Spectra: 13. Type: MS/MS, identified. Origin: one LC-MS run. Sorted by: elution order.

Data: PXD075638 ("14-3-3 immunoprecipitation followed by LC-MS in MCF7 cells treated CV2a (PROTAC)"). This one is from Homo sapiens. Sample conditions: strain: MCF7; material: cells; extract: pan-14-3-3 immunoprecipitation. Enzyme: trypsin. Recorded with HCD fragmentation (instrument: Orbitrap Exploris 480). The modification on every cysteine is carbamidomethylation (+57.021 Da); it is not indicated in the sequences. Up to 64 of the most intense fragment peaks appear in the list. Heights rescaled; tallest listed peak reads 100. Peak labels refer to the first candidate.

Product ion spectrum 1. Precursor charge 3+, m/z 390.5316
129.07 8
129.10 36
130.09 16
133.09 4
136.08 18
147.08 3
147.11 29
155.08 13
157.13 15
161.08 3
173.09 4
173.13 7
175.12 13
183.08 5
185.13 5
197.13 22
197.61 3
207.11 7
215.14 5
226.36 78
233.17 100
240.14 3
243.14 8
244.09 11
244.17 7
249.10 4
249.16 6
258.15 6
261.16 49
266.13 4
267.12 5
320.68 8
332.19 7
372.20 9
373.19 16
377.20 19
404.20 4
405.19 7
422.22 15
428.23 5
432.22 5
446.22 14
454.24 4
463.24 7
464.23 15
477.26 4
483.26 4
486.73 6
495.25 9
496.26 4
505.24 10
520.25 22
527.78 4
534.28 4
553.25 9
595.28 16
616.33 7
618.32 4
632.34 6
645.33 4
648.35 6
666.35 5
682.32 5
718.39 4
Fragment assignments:
147.11 y1 +K
446.22 y4 +PSD
616.33 y6 +GL
377.20 y7 2+ +H
464.23 y9 2+ +SS
243.14 b2 +EI
129.10 y1-H2O
130.09 y1-NH3
215.14 a2
Rank 1: EISSHGLPSDK (90%)
Modified residues: none | Mass error: +0.5 ppm | Bonds covered: 5 of 10 | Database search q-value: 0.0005

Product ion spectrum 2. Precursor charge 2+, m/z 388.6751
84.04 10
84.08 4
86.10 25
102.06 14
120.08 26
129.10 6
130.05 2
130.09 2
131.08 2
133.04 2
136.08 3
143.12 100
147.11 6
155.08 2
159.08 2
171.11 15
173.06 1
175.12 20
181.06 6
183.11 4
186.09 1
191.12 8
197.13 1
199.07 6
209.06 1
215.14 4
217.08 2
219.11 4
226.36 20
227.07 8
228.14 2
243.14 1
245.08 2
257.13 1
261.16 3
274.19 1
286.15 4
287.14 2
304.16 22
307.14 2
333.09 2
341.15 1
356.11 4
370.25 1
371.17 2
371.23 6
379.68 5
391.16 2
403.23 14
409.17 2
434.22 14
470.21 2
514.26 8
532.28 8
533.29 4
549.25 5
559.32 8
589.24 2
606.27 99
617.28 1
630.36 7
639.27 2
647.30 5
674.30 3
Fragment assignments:
147.11 y1 +K
261.16 y2 +N
532.28 y5 +PSS
647.30 y6 +D
245.08 b2 +ED
129.10 y1-H2O
130.09 y1-NH3
514.26 y5-H2O
227.07 b2-H2O
102.06 a1
217.08 a2
84.04 E-H2O immonium
84.08 K-NH3 immonium
Rank 1: EDPSSNK (90%)
Modified residues: none | Mass error: +1.1 ppm | Bonds covered: 4 of 6 | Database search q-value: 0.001

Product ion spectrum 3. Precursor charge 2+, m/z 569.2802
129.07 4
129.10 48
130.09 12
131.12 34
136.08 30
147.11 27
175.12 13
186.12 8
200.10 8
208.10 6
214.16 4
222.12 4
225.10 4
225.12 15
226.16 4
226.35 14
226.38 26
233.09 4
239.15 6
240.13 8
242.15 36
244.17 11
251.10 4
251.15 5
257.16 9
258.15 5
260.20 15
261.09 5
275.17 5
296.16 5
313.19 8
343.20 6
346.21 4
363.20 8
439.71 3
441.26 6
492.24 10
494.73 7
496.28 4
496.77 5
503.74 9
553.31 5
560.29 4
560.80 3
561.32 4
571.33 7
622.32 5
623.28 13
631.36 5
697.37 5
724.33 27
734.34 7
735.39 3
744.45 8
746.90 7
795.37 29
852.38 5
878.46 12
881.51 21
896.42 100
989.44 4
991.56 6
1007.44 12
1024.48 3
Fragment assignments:
175.12 y1 +R
363.20 y3 +TS
492.24 y4 +E
623.28 y5 +M
724.33 y6 +T
795.37 y7 +A
896.42 y8 +T
1024.48 y9 +Q
242.15 b2 +LQ
343.20 b3 +T
1007.44 y9-NH3
503.74 y9-H2O 2+
225.12 b2-NH3
214.16 a2
Rank 1: LQTATMETSR (99%)
Modified residues: none | Mass error: -3.3 ppm | Bonds covered: 8 of 9 | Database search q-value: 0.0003

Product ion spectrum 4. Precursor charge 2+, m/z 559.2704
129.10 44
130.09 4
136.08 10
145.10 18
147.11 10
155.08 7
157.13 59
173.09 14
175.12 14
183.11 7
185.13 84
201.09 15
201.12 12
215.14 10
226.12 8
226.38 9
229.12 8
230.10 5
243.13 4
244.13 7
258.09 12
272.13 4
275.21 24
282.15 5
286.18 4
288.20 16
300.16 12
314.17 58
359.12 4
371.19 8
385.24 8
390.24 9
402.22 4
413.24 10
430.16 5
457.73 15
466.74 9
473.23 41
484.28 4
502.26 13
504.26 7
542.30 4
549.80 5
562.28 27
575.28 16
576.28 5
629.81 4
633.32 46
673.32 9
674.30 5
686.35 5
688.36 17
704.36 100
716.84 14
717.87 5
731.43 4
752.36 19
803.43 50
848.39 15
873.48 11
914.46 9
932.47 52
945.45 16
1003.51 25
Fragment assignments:
175.12 y1 +R
575.28 y5
688.36 y6 +I
848.39 y7 +C
945.45 y8 +P
473.23 y8 2+
173.09 b2 +TA
155.08 b2-H2O
145.10 a2
Rank 1: TAPCISESPR (90%)
Modified residues: only the fixed ones | Mass error: +2.6 ppm | Bonds covered: 5 of 9 | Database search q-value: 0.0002

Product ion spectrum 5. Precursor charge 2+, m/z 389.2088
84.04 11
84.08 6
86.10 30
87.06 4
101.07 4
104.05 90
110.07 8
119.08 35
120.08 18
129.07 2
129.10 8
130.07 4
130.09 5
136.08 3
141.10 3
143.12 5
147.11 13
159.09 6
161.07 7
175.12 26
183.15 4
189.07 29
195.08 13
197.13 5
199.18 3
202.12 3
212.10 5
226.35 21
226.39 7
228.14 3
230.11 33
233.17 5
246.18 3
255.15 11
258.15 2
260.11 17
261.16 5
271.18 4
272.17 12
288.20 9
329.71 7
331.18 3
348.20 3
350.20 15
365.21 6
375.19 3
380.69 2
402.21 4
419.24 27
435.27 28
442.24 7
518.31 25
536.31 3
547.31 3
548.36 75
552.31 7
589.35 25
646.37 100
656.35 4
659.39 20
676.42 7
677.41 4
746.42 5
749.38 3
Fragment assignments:
175.12 y1 +R
272.17 y2 +P
419.24 y3 +F
518.31 y4 +V
589.35 y5 +A
646.37 y6 +G
189.07 b2 +MG
260.11 b3 +A
255.15 y2-NH3
402.21 y3-NH3
161.07 a2
101.07 int GA-CO
129.07 int GA
228.14 int GAV
104.05 M immonium
120.08 F immonium
Rank 1: MGAVFPR (99%)
Modified residues: none | Mass error: +3.5 ppm | Bonds covered: 6 of 6 | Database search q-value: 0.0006

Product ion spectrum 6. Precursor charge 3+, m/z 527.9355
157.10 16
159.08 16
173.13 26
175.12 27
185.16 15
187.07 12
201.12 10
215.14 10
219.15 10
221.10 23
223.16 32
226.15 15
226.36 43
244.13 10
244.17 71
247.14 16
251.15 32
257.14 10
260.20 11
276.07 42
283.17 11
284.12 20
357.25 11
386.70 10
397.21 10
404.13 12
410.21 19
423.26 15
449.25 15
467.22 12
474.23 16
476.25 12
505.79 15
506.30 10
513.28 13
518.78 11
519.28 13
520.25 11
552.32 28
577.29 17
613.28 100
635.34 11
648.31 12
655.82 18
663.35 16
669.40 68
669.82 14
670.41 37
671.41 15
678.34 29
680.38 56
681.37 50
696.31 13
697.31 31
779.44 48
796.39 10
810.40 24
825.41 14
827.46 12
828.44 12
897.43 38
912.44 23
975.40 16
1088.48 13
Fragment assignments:
244.17 y2 +PK
357.25 y3 +I
635.34 y5 +YD
386.70 y6 2+ +H
251.15 b2 +HL
467.22 b4 +DT
810.40 b7 +LTE
474.23 b8 2+ +H
613.28 b10 2+ +YD
669.82 b11 2+ +I
226.15 y2-H2O
663.35 b6-H2O
223.16 a2
Rank 1: HLDTLTEHYDIPK (99%)
Modified residues: none | Mass error: +0.8 ppm | Bonds covered: 6 of 12 | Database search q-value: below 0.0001

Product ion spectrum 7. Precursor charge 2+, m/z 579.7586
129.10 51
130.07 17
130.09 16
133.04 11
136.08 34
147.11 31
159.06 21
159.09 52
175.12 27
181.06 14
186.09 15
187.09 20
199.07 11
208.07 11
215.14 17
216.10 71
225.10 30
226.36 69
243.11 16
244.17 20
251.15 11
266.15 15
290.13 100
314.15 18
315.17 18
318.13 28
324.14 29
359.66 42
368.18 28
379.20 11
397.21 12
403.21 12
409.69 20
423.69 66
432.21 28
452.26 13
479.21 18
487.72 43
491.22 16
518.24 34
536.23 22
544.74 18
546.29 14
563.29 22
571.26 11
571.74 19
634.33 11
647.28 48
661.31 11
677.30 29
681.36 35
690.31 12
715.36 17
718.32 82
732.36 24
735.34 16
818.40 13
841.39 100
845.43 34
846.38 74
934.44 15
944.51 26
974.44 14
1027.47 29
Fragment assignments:
147.11 y1 +K
452.26 y4 +SFA
681.36 y6 +TQ
841.39 y7 +C
1027.47 y8 +W
318.13 b2 +MW
129.10 y1-H2O
130.09 y1-NH3
290.13 a2
133.04 C(cam) immonium
159.09 W immonium
Rank 1: MWCTQSFAK (99%)
Modified residues: only the fixed ones | Mass error: +2.5 ppm | Bonds covered: 5 of 8 | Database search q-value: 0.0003

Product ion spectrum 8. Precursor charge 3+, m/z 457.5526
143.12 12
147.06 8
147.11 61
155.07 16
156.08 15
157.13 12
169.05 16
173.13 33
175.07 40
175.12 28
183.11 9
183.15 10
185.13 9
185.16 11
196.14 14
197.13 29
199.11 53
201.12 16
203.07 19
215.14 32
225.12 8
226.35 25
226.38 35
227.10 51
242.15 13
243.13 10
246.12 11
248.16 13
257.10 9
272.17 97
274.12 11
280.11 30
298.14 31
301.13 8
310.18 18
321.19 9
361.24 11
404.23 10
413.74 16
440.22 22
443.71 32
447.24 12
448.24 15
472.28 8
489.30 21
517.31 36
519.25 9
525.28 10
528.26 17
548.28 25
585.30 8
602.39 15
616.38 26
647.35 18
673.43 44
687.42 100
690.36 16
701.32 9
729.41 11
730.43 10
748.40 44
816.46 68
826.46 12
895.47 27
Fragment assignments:
147.11 y1 +K
310.18 y2 +Y
447.24 y3 +H
548.28 y4 +T
647.35 y5 +V
748.40 y6 +T
895.47 y7 +F
448.24 y7 2+
528.26 y8 2+ +C
203.07 b2 +DS
519.25 y8-H2O 2+
298.14 b3-H2O
175.07 a2
Rank 1: DSLCFTVTHYK (99%)
Modified residues: only the fixed ones | Mass error: +1.7 ppm | Bonds covered: 9 of 10 | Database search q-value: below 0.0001

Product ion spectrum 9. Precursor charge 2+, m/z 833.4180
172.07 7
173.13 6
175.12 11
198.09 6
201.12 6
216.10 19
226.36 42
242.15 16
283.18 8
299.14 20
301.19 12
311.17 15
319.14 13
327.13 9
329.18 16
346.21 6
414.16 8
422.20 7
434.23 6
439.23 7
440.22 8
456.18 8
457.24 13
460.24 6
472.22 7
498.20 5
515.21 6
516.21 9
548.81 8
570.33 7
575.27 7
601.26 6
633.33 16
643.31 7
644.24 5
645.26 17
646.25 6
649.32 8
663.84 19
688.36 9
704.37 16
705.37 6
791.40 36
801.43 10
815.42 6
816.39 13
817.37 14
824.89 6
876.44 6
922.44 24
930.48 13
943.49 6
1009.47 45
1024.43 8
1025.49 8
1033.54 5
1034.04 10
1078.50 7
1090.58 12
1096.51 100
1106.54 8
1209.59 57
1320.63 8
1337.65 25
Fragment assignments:
175.12 y1 +R
633.33 y6
704.37 y7 +A
791.40 y8 +S
922.44 y9 +M
1009.47 y10 +S
1096.51 y11 +S
1209.59 y12 +L
1337.65 y13 +Q
216.10 b3 +AGS
329.18 b4 +L
457.24 b5 +Q
570.33 b6 +L
1078.50 y11-H2O
1320.63 y13-NH3
198.09 b3-H2O
311.17 b4-H2O
439.23 b5-H2O
440.22 b5-NH3
301.19 a4
172.07 int GN
173.13 int SL-CO
201.12 int SL
242.15 int LQ
Rank 1: AGSLQLSSMSAGNSSLR (99%)
Modified residues: none | Mass error: +3.8 ppm | Bonds covered: 10 of 16 | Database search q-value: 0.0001

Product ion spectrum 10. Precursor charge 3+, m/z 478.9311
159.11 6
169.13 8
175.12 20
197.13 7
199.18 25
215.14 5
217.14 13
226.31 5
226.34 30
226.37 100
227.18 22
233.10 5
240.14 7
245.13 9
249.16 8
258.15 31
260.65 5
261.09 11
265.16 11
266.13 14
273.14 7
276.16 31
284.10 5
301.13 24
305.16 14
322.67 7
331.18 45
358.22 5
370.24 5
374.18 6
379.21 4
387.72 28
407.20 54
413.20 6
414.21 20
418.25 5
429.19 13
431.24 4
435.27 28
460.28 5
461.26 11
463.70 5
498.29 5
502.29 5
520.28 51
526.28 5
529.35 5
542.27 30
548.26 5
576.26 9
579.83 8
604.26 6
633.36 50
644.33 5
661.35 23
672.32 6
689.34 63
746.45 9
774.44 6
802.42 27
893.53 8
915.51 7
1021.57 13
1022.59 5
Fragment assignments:
276.16 y2 +EK
407.20 y3 +M
520.28 y4 +I
260.65 y4 2+
633.36 y5 +I
746.45 y6 +I
893.53 y7 +F
1021.57 y8 +Q
579.83 y9 2+ +H
661.35 y10 2+ +Y
414.21 b3 +IYH
542.27 b4 +Q
689.34 b5 +F
802.42 b6 +I
915.51 b7 +I
258.15 y2-H2O
502.29 y8-H2O 2+
672.32 b5-NH3
249.16 a2
199.18 int II-CO
217.14 int IM-CO
227.18 int II
233.10 int ME-CO
245.13 int IM
261.09 int ME
266.13 int HQ
273.14 int YH-CO
301.13 int YH
358.22 int IIM
413.20 int HQF
429.19 int YHQ
526.28 int HQFI
Rank 1: IYHQFIIIMEK (99%)
Modified residues: none | Mass error: -1.8 ppm | Bonds covered: 9 of 10 | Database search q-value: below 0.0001

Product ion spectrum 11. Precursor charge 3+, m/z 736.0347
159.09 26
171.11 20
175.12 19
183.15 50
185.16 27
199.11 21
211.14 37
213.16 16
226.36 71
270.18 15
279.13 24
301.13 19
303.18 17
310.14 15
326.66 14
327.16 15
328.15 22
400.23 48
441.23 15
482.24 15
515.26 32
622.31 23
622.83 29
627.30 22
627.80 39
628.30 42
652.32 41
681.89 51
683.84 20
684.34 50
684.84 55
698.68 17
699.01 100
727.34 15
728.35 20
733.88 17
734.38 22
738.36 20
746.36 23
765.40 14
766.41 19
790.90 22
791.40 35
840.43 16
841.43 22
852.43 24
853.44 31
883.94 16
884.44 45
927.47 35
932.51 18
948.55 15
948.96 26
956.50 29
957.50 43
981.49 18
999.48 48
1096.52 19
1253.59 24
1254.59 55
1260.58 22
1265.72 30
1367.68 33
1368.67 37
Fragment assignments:
175.12 y1 +R
400.23 y4 +AGP
515.26 y5 +D
652.32 y6 +H
326.66 y6 2+
765.40 y7 +L
852.43 y8 +S
1253.59 y12
627.30 y12 2+
683.84 y13 2+ +L
211.14 b2 +LP
441.23 b4 +TE
840.43 b7 +WNV
482.24 y9-NH3 2+
183.15 a2
270.18 int VLG
310.14 int PTE-H2O
328.15 int PTE
727.34 int PTEWNV
159.09 W immonium
Rank 1: LPTEWNVLGTDQSLHDAGPR (99%)
Modified residues: none | Mass error: +0.4 ppm | Bonds covered: 10 of 19 | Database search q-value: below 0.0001

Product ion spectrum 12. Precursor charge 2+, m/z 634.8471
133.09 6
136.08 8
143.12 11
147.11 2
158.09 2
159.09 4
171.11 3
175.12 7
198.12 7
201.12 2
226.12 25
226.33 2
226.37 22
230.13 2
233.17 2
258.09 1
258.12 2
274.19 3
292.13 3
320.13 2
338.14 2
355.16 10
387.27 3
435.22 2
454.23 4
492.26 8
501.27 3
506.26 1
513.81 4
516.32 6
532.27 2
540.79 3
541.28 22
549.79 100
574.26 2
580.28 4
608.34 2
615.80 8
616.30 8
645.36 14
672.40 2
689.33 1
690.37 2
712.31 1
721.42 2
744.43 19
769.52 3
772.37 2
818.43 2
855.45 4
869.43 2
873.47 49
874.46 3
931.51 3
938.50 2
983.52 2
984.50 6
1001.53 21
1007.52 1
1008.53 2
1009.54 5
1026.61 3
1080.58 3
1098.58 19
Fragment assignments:
175.12 y1 +R
274.19 y2 +V
387.27 y3 +I
516.32 y4 +E
645.36 y5 +E
744.43 y6 +V
873.47 y7 +E
1001.53 y8 +Q
501.27 y8 2+
1098.58 y9 +P
549.79 y9 2+
171.11 b2 +GL
158.09 y1-NH3
855.45 y7-H2O
983.52 y8-H2O
984.50 y8-NH3
492.26 y8-H2O 2+
540.79 y9-H2O 2+
541.28 y9-NH3 2+
143.12 a2
198.12 int PQ-CO
226.12 int PQ
355.16 int PQE
454.23 int PQEV
712.31 int PQEVEE
Rank 1: GLPQEVEEIVR (99%)
Modified residues: none | Mass error: +1.9 ppm | Bonds covered: 9 of 10 | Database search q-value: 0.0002

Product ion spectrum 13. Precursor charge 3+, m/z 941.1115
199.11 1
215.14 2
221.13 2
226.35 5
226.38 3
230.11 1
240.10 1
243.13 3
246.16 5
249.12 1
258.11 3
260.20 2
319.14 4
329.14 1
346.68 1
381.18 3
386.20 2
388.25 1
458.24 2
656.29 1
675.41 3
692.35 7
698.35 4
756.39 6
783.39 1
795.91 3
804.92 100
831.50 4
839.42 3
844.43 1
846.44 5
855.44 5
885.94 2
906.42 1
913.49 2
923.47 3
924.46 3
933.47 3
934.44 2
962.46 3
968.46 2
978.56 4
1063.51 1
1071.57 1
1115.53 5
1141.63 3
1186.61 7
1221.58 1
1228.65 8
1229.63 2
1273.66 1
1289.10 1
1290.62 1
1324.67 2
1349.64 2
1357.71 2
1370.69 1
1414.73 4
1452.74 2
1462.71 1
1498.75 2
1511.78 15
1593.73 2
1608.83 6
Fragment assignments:
246.16 y2 +AR
458.24 y4 +PD
692.35 y6 +PH
346.68 y6 2+
839.42 y7 +F
968.46 y8 +E
1115.53 y9 +F
243.13 b2 +LE
844.43 b7
1593.73 b14
923.47 b8-H2O
924.46 b8-NH3
215.14 a2
Rank 1: LELCATRPEGTDSYIFEFPHPDAR (90%)
Modified residues: only the fixed ones | Mass error: -1.8 ppm | Bonds covered: 9 of 23 | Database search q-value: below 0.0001